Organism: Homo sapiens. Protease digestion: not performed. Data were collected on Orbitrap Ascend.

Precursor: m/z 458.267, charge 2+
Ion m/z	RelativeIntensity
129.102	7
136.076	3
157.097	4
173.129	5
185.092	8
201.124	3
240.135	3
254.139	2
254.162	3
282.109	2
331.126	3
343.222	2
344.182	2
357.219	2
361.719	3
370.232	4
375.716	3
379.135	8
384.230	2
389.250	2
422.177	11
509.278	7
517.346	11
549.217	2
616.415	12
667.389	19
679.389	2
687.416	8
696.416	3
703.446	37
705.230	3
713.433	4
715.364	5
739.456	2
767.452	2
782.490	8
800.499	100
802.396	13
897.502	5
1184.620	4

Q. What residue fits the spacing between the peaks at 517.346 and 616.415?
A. gap=99.069; residue=valine (V); residue mass=99.068

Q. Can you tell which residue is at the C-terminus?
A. Leucine or isoleucine [L/I].

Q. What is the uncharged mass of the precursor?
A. 914.519 Da, where the mass equals 2 times (m/z − 1.00728).

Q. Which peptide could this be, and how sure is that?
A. DPSVKRTL, 0.99

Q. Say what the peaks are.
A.
389.250,y3
517.346,y4
616.415,y5
703.446,y6
800.499,y7
343.222,y6-18^2+
782.490,y7-18
282.109,b3-18
185.092,a2

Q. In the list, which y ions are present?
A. y3, y4, y5, y6 and y7.

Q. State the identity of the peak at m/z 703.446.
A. m/z 703.446 corresponds to y6, i.e. the last 6 residues (SVKRTL), charge 1+.

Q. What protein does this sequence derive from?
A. Ribonuclease P protein subunit p21 (RPP21, Q9H633), residues 54 to 61.